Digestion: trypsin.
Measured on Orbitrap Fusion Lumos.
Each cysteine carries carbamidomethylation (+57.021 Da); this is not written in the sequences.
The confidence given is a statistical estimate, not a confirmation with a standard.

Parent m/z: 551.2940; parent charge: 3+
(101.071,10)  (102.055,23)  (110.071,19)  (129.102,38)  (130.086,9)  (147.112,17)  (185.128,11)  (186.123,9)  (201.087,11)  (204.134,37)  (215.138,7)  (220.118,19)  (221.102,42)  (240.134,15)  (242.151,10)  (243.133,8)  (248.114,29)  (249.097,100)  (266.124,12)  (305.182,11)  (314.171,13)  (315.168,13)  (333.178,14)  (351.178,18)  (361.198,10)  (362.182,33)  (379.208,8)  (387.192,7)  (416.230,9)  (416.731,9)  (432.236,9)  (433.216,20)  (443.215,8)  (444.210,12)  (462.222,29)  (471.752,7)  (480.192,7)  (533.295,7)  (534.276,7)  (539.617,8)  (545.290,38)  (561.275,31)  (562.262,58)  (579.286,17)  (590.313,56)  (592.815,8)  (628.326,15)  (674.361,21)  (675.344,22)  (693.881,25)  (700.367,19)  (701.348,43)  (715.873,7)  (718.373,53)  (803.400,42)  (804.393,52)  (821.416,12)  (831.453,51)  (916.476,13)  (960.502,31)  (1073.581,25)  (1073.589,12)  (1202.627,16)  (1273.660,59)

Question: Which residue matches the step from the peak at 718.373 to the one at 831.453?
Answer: The difference is 113.080, which corresponds to leucine or isoleucine (L/I), residue mass 113.084.

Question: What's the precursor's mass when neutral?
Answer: Subtract 1.00728 from the m/z and multiply the result by 3: 1650.860 Da.

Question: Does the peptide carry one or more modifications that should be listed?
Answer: No reportable modification.

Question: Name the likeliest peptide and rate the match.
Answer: QHIAELEIQKEEGK
Chance of being right: 99%

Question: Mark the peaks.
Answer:
249.097  b2-NH3
1273.660  y11
562.262  b5-NH3
590.313  y5
718.373  y6
804.393  b7-NH3
831.453  y7
701.348  y6-NH3
803.400  b7-H2O
545.290  parent-H2O 3+
129.102  y1-H2O
204.134  y2
362.182  b3-NH3
561.275  b5-H2O
960.502  y8
248.114  b2-H2O
462.222  y4
1073.581  y9
693.881  y12 2+
102.055  immonium E
675.344  b6-NH3
674.361  b6-H2O
433.216  b4-NH3
700.367  y6-H2O
110.071  immonium H
351.178  y6-NH3 2+
579.286  b5
147.112  y1
1202.627  y10
628.326  y11-H2O 2+
333.178  y3
315.168  y3-H2O
314.171  internal IAE
916.476  b8-H2O
266.124  b2
821.416  b7
444.210  y4-H2O
185.128  internal IA
201.087  internal AE
361.198  b3-H2O
242.151  internal IQ
101.071  a1
130.086  y1-NH3
432.236  b4-H2O
186.123  y2-H2O
416.230  y7 2+
443.215  internal AELE
379.208  b3
592.815  y10-H2O 2+
243.133  internal EL
471.752  y8-H2O 2+
715.873  b12-H2O 2+
215.138  internal EL-CO

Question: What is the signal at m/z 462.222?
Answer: The peak at m/z 462.222 comes from y4, that is, the last 4 residues (EEGK), charge 1+.

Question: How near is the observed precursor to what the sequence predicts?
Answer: The m/z calculates to 551.2932, so the error is +1.5 ppm.